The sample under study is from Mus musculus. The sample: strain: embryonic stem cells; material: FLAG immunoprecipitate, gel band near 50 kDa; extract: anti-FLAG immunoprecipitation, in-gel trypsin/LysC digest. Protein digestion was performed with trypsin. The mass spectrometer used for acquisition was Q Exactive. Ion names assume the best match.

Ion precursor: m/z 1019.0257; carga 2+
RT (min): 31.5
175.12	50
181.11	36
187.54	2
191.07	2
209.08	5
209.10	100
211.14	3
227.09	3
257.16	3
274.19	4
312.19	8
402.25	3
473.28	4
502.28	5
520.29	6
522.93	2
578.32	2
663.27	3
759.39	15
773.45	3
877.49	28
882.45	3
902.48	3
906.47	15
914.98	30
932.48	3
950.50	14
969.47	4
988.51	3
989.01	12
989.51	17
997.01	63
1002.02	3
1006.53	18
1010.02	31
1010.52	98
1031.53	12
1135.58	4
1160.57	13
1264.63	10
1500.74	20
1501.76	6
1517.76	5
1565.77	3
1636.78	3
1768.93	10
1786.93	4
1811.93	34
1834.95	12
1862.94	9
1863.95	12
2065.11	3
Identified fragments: 175.12 -> y1, 181.11 -> a2, 209.10 -> b2, 257.16 -> y2-NH3, 274.19 -> y2, 312.19 -> internal PLT, 402.25 -> y3, 473.28 -> y4, 502.28 -> b5-H2O, 520.29 -> b5, 759.39 -> y12 2+, 877.49 -> y7, 882.45 -> b15 2+, 902.48 -> b8, 906.47 -> y15-NH3 2+, 914.98 -> y15 2+, 950.50 -> y16 2+, 988.51 -> y8-H2O, 989.51 -> y8-NH3, 1006.53 -> y8, 1010.02 -> precursor-H2O 2+, 1010.52 -> precursor-NH3 2+, 1031.53 -> b9, 1135.58 -> y9, 1160.57 -> b10, 1264.63 -> y10, 1500.74 -> y12-NH3, 1517.76 -> y12, 1811.93 -> y15-NH3, 1834.95 -> a16, 1862.94 -> b16, 1863.95 -> b16 M+1
Proposed peptides: {"HAPLTPK(fo)EEEYLQAQVR": "fair"}